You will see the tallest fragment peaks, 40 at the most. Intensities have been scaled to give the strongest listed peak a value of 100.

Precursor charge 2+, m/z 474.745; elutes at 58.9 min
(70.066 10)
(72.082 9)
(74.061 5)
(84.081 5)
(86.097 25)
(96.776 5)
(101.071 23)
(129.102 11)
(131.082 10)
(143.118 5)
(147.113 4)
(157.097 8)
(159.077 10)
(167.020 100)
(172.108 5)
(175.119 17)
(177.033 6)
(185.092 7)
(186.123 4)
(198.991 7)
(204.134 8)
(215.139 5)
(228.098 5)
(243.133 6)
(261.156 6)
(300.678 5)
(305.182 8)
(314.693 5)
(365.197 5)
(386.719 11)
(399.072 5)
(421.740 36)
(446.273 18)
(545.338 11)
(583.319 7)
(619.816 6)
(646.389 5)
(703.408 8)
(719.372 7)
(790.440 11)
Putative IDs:
- [Carbamidomethyl]-ATDVMVAGK, probability 40%
- something unlisted, probability 60%
Identified fragments:
(70.066 10) (unknown)
(72.082 9) (Imm-V)
(74.061 5) (Imm-T)
(84.081 5) (Imm-K-NH3)
(86.097 25) (unknown)
(96.776 5) (unknown)
(101.071 23) (a1+)
(129.102 11) (y1-H2O+)
(131.082 10) (unknown)
(143.118 5) (unknown)
(147.113 4) (y1+)
(157.097 8) (unknown)
(159.077 10) (unknown)
(167.020 100) (unknown)
(172.108 5) (unknown)
(175.119 17) (unknown)
(177.033 6) (unknown)
(185.092 7) (unknown)
(186.123 4) (y2-H2O+)
(198.991 7) (unknown)
(204.134 8) (y2+)
(215.139 5) (unknown)
(228.098 5) (unknown)
(243.133 6) (unknown)
(261.156 6) (unknown)
(300.678 5) (unknown)
(305.182 8) (unknown)
(314.693 5) (unknown)
(365.197 5) (unknown)
(386.719 11) (unknown)
(399.072 5) (unknown)
(421.740 36) (unknown)
(446.273 18) (unknown)
(545.338 11) (unknown)
(583.319 7) (unknown)
(619.816 6) (unknown)
(646.389 5) (unknown)
(703.408 8) (unknown)
(719.372 7) (y7+)
(790.440 11) (unknown)

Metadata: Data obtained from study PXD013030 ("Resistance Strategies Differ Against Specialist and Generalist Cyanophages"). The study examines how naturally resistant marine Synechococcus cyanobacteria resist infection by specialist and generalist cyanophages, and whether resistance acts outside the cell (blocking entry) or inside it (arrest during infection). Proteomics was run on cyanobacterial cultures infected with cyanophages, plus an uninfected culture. Conditions of this sample: organism: Synechococcus; treatment: cyanophage infection. Proteins were cut into peptides with trypsin. Acquisition: HCD on Q Exactive.